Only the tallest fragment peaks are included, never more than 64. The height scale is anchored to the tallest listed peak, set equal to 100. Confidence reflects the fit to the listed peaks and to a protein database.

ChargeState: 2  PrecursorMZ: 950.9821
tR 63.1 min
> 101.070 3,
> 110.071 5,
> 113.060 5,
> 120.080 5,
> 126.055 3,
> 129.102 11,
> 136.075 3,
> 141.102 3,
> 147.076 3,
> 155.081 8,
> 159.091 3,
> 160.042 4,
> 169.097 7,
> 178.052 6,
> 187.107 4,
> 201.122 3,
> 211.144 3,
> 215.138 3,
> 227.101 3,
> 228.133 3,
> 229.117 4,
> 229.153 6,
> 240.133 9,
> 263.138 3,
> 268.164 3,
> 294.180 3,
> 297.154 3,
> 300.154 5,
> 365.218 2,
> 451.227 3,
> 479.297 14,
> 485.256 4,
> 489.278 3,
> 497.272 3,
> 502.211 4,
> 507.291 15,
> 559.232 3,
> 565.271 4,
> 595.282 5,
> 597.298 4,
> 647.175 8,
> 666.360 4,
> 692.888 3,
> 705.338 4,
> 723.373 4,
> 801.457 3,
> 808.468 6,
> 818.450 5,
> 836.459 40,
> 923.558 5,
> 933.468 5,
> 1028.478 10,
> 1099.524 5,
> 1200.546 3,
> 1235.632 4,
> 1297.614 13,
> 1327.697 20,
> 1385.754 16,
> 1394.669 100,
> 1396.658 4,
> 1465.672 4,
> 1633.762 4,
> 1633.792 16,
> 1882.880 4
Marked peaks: y8 (1028.478), y9 (1099.524), y11 (1297.614), y12 (1394.669), y15 (1633.792), b2 (155.081), b3 (268.164), b4 (365.218), b6 (507.291), b6-H2O (489.278), a6 (479.297), int PAA (240.133), immonium Q (101.070), immonium W (159.091)
ID: GPLPAAPPTAPERQPSWE
Certainty: high, 90%
Mods: none; Precursor error: +0.9 ppm; Matched intensity: 43%; Bond coverage: 7 of 17; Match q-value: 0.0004; Species: Mus musculus; Neutral mass: 1899.950 Da

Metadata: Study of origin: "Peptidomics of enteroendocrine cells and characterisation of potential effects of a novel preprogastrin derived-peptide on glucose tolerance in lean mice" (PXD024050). Species sampled: Mus musculus. The peptides under study were measured in the absence of a protease digestion step. Instrument for these spectra: Q Exactive.